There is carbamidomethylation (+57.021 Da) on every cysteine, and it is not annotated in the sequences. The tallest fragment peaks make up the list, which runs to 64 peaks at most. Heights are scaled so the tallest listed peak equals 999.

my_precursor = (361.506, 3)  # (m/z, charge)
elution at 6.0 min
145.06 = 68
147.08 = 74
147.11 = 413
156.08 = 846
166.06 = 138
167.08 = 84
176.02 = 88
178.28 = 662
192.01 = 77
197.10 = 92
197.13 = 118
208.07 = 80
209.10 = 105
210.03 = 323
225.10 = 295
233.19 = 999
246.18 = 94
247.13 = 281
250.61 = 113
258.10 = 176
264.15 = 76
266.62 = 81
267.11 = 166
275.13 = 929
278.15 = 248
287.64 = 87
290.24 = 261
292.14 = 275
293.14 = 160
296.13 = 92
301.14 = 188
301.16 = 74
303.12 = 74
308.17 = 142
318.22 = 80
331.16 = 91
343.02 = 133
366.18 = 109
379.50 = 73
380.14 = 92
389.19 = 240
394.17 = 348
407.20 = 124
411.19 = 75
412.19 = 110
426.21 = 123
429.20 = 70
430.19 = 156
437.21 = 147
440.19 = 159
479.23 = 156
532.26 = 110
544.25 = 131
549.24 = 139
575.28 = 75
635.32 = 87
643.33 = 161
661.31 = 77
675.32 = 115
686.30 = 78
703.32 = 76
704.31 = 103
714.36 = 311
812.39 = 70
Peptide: GSSHAVHEMK 99%
Modified residues: none | Molecular formula: C44H71N15O15S | Monoisotopic mass: 1081.4975 Da | Backbone bonds with an ion: 8 of 9 | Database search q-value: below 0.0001 | Source protein: Coiled-coil domain-containing protein 138 (CCDC138, Q96M89) | Protein positions: 324-333 | Taxon: Homo sapiens
What each peak is:
145.06 = 68 <b(2)>
147.08 = 74 <none>
147.11 = 413 <y(1)>
156.08 = 846 <none>
166.06 = 138 <none>
167.08 = 84 <none>
176.02 = 88 <none>
178.28 = 662 <none>
192.01 = 77 <none>
197.10 = 92 <none>
197.13 = 118 <none>
208.07 = 80 <none>
209.10 = 105 <none>
210.03 = 323 <none>
225.10 = 295 <none>
233.19 = 999 <none>
246.18 = 94 <none>
247.13 = 281 <none>
250.61 = 113 <none>
258.10 = 176 <none>
264.15 = 76 <none>
266.62 = 81 <none>
267.11 = 166 <none>
275.13 = 929 <none>
278.15 = 248 <y(2)>
287.64 = 87 <none>
290.24 = 261 <none>
292.14 = 275 <none>
293.14 = 160 <none>
296.13 = 92 <none>
301.14 = 188 <none>
301.16 = 74 <none>
303.12 = 74 <none>
308.17 = 142 <none>
318.22 = 80 <none>
331.16 = 91 <none>
343.02 = 133 <none>
366.18 = 109 <none>
379.50 = 73 <none>
380.14 = 92 <none>
389.19 = 240 <y(3)-18>
394.17 = 348 <b(8)-18^2>
407.20 = 124 <y(3)>
411.19 = 75 <none>
412.19 = 110 <none>
426.21 = 123 <y(7)^2>
429.20 = 70 <none>
430.19 = 156 <none>
437.21 = 147 <none>
440.19 = 159 <b(5)>
479.23 = 156 <none>
532.26 = 110 <none>
544.25 = 131 <y(4)>
549.24 = 139 <none>
575.28 = 75 <none>
635.32 = 87 <none>
643.33 = 161 <y(5)>
661.31 = 77 <none>
675.32 = 115 <none>
686.30 = 78 <none>
703.32 = 76 <none>
704.31 = 103 <none>
714.36 = 311 <y(6)>
812.39 = 70 <none>

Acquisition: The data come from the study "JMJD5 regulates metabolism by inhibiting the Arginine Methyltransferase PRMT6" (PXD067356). Organisms in this study: Homo sapiens and Mus musculus. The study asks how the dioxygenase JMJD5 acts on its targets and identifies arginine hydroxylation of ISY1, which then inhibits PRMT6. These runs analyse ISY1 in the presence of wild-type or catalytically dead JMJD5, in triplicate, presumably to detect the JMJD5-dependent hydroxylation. Sample details: genotype: JMJD5 catalytically dead mutant. Proteolysis: trypsin. These are HCD spectra acquired on Orbitrap Fusion Lumos.